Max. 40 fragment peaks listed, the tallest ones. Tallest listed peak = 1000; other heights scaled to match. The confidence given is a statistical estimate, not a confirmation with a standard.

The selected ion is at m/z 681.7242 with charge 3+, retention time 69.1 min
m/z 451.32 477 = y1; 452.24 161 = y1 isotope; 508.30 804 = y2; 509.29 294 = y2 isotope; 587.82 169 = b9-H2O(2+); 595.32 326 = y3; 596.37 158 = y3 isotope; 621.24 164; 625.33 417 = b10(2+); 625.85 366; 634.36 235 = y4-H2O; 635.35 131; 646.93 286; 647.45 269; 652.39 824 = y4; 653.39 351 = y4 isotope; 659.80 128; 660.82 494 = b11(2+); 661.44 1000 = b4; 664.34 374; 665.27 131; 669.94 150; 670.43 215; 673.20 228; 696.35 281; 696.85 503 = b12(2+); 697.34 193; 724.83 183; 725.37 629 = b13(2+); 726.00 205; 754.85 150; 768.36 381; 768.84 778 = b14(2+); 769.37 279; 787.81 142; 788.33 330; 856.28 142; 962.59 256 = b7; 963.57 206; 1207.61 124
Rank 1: (+304.21)-GSLVTTVTEGAAGSGK(+304.21)
Match probability: 90%
Mods: a TMTpro tag on the N-terminus and a TMTpro tag on K16
Elemental formula: C75[13C]14H153N19[15N]4O30
Precursor mass error: +0.1 ppm
Backbone bonds with an ion: 8 of 15
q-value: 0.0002
Protein match: DUF8017 domain-containing protein (KY5_1024, A0A291Q358)
Species: Streptomyces formicae

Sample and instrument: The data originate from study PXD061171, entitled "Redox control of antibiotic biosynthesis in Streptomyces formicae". Origin (species): Streptomyces formicae. Experimental condition: material: whole-cell biomass; medium: SFM agar; time: 5 days growth. Enzyme used for proteolysis: trypsin. Precursors were fragmented using CID; instrument: Orbitrap Eclipse. Fragment m/z values are accurate only to about 0.5.